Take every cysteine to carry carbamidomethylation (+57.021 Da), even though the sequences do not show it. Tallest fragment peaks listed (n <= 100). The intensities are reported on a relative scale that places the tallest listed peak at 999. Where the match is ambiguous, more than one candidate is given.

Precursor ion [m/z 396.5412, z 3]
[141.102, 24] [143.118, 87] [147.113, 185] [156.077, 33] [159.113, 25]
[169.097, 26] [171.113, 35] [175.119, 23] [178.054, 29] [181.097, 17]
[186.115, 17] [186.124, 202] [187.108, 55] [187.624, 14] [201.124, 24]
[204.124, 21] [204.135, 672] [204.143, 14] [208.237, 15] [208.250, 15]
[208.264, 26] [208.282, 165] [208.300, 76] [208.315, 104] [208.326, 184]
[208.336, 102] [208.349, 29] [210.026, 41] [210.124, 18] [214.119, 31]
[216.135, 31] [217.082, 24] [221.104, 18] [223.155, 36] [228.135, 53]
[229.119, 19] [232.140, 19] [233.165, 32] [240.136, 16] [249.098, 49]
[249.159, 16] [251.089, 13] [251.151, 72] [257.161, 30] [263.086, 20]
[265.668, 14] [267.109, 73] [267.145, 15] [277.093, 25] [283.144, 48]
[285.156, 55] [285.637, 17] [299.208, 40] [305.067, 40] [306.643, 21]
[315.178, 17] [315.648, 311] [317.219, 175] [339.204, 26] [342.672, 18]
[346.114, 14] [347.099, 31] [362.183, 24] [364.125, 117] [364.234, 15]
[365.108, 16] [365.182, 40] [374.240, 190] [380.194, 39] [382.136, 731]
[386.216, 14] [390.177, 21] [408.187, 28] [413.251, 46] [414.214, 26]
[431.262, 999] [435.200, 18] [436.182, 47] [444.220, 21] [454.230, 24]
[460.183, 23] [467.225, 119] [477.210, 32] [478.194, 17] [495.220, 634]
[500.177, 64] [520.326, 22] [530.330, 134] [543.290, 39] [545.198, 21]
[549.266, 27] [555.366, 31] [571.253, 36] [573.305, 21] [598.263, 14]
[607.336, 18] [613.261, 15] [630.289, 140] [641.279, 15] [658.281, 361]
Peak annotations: 147.11 is y1 +K | 204.14 is y2 +G | 317.22 is y3 +L | 159.11 is y3^2 | 374.24 is y4 +G | 187.62 is y4^2 | 431.26 is y5 +G | 216.14 is y5^2 | 530.33 is y6 +V | 265.67 is y6^2 | 382.14 is b3 +DEH | 495.22 is b4 +L | 658.28 is b5 +Y | 186.12 is y2-H2O | 187.11 is y2-NH3 | 299.21 is y3-H2O | 364.13 is b3-H2O | 477.21 is b4-H2O | 217.08 is a2 | 467.23 is a4 | 630.29 is a5 | 143.12 is internal GL-CO | 171.11 is internal GL | 214.12 is internal VGG | 223.16 is internal HL-CO | 228.14 is internal GGL | 249.10 is internal EH-H2O | 251.15 is internal HL | 267.11 is internal EH | 285.16 is internal GGLG | 362.18 is internal EHL-H2O | 380.19 is internal EHL | 414.21 is internal HLY
Sequences that fit:
1. DEHLYVGGLGK - very high, 99%
PTMs: none
Calculated mass: 1186.5982 Da
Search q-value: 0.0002
Source protein: Soluble calcium-activated nucleotidase 1 (Cant1, Q8VCF1)
Location: 223-233
Organism: Mus musculus
Order not shown by the fragments: D1-H3

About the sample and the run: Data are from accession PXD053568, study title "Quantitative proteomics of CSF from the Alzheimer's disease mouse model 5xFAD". The specimen is from Mus musculus. Peptides were generated by digestion with trypsin. Acquisition: HCD on Q Exactive HF.